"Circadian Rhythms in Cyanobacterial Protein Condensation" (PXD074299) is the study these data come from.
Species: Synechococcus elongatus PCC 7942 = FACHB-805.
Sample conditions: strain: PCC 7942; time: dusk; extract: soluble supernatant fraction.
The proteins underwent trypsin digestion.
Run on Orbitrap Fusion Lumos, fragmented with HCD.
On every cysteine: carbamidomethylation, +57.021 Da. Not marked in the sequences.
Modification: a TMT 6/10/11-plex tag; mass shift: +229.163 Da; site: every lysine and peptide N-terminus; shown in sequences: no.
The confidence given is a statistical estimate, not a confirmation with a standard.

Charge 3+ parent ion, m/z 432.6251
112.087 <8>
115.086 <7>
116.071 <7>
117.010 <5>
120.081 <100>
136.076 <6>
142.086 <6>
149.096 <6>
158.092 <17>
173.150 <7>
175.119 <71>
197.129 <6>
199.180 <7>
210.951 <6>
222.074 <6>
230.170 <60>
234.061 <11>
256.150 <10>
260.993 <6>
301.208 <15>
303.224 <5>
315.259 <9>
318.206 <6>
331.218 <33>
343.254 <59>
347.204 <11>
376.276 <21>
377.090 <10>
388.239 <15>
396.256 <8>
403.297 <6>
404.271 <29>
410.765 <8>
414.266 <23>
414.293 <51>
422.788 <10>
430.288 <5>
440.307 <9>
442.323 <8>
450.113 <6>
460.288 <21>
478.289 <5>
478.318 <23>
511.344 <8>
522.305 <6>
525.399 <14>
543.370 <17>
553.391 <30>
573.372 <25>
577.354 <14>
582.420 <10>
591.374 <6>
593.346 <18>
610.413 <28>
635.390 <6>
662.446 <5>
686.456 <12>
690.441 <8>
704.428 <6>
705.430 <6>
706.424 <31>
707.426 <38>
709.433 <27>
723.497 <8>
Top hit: ALPVILLTAR, 0.99
Modified residues: only the fixed ones; Elemental formula: C58[13C]4H111N14[15N]O14; Mass error: -0.4 ppm; Bonds covered: 8 of 9; From protein: Two component transcriptional regulator, LuxR family (Synpcc7942_1860, Q31M29); Protein positions: 81-90; Organism: Synechococcus elongatus; Measured neutral mass: 1294.853 Da; Residues the ladder does not order: T8-A9
Interpreted peaks:
immonium R-NH3 112.087
y1-NH3 158.092
y1 175.119
intact tag 230.170
b1 301.208
y3 347.204
b2 414.293
y4 460.288
b3 511.344
y5 573.372
a4 582.420
b4 610.413
y6 686.456
b5 723.497